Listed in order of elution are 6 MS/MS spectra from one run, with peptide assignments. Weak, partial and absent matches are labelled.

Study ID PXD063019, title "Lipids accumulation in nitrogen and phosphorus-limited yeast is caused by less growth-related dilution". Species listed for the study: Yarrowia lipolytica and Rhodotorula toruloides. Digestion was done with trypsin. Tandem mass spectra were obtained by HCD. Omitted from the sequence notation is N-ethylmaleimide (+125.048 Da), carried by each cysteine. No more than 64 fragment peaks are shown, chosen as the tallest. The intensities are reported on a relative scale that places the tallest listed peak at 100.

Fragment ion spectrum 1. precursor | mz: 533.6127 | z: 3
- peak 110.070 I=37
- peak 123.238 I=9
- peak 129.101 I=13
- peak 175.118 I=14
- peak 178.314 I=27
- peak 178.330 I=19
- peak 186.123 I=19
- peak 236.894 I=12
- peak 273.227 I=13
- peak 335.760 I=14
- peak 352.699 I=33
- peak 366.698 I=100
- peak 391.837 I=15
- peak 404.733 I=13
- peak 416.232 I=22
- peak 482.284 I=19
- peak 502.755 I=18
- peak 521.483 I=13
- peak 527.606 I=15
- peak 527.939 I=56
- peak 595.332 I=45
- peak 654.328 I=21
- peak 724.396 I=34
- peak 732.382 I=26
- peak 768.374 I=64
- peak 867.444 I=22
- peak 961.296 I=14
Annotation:
  175.12 y1+ +R
  482.28 y4+ +GLH
  654.33 y6+ +GN(deam)
  768.37 y7+ +N
  867.44 y8+ +V
  502.76 y9++ +H
  595.33 b6+
  732.38 b7+ +H
  366.70 b7++
  416.23 b8++ +V
  527.61 precursor-H2O+++
  527.94 precursor-NH3+++
  110.07 imm. H
Proposed peptide: RVPNGAHVNGN(deam)GLHR
Confidence in the match: 0.85
Theoretical neutral mass: 1597.8186 Da
Cleavages seen: 6 of 14
Neutral mass: 1597.816 Da

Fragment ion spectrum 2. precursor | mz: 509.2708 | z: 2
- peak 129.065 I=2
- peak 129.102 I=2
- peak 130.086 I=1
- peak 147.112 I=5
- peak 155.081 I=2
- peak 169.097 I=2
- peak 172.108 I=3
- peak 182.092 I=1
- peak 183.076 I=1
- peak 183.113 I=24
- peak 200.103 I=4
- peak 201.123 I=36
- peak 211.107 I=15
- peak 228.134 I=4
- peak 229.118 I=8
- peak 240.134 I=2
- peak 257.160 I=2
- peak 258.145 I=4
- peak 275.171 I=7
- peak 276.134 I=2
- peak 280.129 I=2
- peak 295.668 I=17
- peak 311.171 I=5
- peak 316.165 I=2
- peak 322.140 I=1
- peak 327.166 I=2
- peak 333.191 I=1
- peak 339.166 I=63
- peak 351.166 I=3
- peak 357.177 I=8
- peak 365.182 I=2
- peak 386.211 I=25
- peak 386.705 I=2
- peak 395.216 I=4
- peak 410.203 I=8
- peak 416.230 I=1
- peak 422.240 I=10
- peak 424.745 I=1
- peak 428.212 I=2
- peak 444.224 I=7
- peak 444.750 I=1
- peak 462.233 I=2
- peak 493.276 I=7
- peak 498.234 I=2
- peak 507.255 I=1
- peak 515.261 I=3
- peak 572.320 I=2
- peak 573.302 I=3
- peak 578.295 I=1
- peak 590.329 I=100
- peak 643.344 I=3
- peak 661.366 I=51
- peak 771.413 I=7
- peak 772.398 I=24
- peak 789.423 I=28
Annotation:
  147.11 y1+ +K
  275.17 y2+ +Q
  422.24 y3+ +F
  493.28 y4+ +A
  590.33 y5+ +P
  295.67 y5++
  661.37 y6+ +A
  789.42 y7+ +Q
  395.22 y7++
  444.75 y8++ +V
  229.12 b2+ +EV
  357.18 b3+ +Q
  428.21 b4+ +A
  129.10 y1-H2O+
  130.09 y1-NH3+
  257.16 y2-H2O+
  258.15 y2-NH3+
  573.30 y5-NH3+
  772.40 y7-NH3+
  386.71 y7-NH3++
  211.11 b2-H2O+
  339.17 b3-H2O+
  410.20 b4-H2O+
  507.26 b5-H2O+
  578.30 b6-H2O+
  201.12 a2+
  169.10 internal AP
  172.11 internal QA-CO
  200.10 internal QA
  228.13 internal VQ
  240.13 internal APA
  276.13 internal FQ
  316.17 internal PAF
  444.22 internal PAFQ
Proposed peptide: EVQAPAFQK
Confidence in the match: 0.99
Theoretical neutral mass: 1016.5291 Da
Cleavages seen: 8 of 8
Neutral mass: 1016.527 Da

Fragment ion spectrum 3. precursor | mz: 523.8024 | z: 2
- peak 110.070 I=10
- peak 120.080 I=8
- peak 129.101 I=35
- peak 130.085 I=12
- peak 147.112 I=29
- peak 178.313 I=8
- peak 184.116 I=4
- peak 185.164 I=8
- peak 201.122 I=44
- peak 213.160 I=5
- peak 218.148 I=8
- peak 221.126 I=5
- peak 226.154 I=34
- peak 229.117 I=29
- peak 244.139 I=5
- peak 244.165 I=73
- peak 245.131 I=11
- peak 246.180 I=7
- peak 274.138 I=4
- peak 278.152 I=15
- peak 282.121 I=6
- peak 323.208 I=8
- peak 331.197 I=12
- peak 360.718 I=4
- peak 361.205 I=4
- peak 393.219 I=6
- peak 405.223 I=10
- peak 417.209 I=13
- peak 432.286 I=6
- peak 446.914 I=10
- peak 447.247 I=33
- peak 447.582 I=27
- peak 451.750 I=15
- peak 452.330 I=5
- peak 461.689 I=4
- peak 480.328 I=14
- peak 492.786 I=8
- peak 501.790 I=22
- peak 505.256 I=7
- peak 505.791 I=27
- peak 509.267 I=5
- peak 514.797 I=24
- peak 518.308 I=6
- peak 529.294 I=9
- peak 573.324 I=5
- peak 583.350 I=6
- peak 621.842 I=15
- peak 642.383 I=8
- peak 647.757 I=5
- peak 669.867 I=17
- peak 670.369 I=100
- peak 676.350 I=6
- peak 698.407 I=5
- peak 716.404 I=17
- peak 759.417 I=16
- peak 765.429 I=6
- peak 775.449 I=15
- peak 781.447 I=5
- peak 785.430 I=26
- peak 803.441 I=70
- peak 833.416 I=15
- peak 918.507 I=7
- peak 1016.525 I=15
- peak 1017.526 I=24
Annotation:
  147.11 y1+ +K
  244.17 y2+ +P
  331.20 y3+ +S
  529.29 y5+ +PT
  642.38 y6+ +L
  405.22 b3+ +TFR
  518.31 b4+ +L
  716.40 b6+ +PT
  803.44 b7+ +S
  129.10 y1-H2O+
  130.09 y1-NH3+
  226.15 y2-H2O+
  781.45 y7-NH3+
  698.41 b6-H2O+
  785.43 b7-H2O+
  393.22 b7-H2O++
  221.13 a2+
  775.45 a7+
  514.80 precursor-H2O++
  120.08 imm. F
Proposed peptide: TFRLPTSPK
Confidence in the match: 0.99
Theoretical neutral mass: 1045.5920 Da
Cleavages seen: 5 of 8
Neutral mass: 1045.590 Da
Specificity: one end was not made by the enzyme

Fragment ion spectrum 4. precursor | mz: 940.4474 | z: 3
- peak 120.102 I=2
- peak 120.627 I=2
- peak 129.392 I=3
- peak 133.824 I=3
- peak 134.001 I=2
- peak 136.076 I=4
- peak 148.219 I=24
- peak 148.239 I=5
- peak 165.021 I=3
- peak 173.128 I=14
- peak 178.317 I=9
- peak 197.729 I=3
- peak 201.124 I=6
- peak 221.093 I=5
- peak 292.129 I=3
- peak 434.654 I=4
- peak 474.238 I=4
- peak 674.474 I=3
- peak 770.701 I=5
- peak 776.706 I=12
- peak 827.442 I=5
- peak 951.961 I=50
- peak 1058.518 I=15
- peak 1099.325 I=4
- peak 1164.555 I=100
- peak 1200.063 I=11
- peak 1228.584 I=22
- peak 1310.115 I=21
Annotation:
  951.96 y16++
  1058.52 y18++ +NV
  1164.56 y20++ +PD
  1200.06 y21++ +A
  1228.58 y22++ +G
  1310.12 y23++ +Y
  201.12 b2+ +TV
  474.24 b5-H2O+
  173.13 a2+
  221.09 internal YG
  292.13 internal YGA
  136.08 imm. Y
Proposed peptide: TVYGAPDNVPISESSPLRPESCYGR
Confidence in the match: 0.90
Theoretical neutral mass: 2818.3232 Da
Cleavages seen: 6 of 24
Neutral mass: 2818.320 Da
Specificity: one end was not made by the enzyme

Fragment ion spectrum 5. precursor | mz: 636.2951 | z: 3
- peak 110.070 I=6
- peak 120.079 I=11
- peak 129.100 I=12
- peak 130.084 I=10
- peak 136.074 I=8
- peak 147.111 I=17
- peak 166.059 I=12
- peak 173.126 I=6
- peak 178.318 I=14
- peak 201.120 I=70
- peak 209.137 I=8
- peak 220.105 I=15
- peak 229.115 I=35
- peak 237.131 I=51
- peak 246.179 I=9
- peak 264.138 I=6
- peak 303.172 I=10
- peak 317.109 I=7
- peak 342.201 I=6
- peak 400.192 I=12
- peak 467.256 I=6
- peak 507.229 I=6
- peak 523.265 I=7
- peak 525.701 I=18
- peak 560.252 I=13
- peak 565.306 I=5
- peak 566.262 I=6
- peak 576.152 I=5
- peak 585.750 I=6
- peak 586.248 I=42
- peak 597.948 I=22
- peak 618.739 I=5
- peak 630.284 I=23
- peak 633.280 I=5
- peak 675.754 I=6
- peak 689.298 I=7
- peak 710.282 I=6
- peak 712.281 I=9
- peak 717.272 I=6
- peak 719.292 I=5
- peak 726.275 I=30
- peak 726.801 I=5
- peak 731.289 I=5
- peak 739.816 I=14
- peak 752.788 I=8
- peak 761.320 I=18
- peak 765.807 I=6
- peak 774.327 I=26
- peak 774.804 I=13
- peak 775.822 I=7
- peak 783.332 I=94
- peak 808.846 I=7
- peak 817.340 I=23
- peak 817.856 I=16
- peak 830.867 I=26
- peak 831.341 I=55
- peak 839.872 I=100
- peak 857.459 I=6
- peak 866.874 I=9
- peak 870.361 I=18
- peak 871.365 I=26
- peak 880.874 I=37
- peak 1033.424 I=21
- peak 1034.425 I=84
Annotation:
  147.11 y1+ +K
  246.18 y2+ +V
  857.46 y8+
  689.30 y12++
  739.82 y13++ +T
  783.33 y14++ +S
  839.87 y15++ +L
  560.25 y15+++
  597.95 y16+++ +L
  229.12 b2+ +DL
  342.20 b3+ +L
  129.10 y1-H2O+
  130.08 y1-NH3+
  774.33 y14-H2O++
  830.87 y15-H2O++
  201.12 a2+
  630.28 precursor-H2O+++
  120.08 imm. F
  136.07 imm. Y
Proposed peptide: DLLSTYGFDGENTPIVK + a calcium ion in place of two protons (+37.947 Da) (site open)
Confidence in the match: 0.40
Neutral mass: 1905.863 Da

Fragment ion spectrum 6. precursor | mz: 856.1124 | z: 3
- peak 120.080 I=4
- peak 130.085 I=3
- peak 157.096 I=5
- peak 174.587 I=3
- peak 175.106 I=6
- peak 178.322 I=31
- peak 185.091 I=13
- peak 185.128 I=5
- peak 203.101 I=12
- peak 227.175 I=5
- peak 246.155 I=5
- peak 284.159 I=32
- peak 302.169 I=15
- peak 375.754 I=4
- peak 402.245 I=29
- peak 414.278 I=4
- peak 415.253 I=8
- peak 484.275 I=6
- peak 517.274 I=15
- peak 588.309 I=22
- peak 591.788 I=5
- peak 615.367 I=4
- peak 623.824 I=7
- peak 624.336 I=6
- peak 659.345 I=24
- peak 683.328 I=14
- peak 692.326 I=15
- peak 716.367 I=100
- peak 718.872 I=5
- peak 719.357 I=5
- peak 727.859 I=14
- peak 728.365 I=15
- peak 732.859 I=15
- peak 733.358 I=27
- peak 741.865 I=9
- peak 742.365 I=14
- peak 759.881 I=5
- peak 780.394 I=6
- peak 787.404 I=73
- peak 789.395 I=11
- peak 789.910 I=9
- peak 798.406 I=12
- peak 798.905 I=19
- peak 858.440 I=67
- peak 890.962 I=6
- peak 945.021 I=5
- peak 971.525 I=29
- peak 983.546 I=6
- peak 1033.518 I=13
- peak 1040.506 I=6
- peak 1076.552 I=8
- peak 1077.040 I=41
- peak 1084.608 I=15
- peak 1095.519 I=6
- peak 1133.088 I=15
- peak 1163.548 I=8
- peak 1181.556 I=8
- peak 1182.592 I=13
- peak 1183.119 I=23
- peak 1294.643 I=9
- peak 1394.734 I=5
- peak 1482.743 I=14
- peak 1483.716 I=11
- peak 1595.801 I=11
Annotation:
  246.16 y2+ +AR
  402.25 y4+ +GV
  517.27 y5+ +D
  588.31 y6+ +A
  659.35 y7+ +A
  716.37 y8+ +G
  787.40 y9+ +A
  858.44 y10+ +A
  971.53 y11+ +L
  1084.61 y12+ +L
  1076.55 y21++
  1133.09 y22++ +L
  203.10 b2+ +TT
  302.17 b3+ +V
  415.25 b4+ +L
  615.37 b6+ +SL
  1182.59 b10+
  591.79 b10++
  692.33 b12++ +NS
  1482.74 b13+ +V
  741.87 b13++
  1595.80 b14+ +L
  798.41 b14++
  185.09 b2-H2O+
  284.16 b3-H2O+
  484.28 b5-H2O+
  683.33 b12-H2O++
  732.86 b13-H2O++
  733.36 b13-NH3++
  789.40 b14-H2O++
  175.11 a2+
  157.10 internal GV
  185.13 internal LA
  227.18 internal LL
  742.37 b13++ isotope
  798.91 b14++ isotope
Proposed peptide: TTVLSLDW(diox)HPNSVLLAAGAADGVAR
Confidence in the match: 0.85
Theoretical neutral mass: 2565.3187 Da
Cleavages seen: 16 of 24
Neutral mass: 2565.315 Da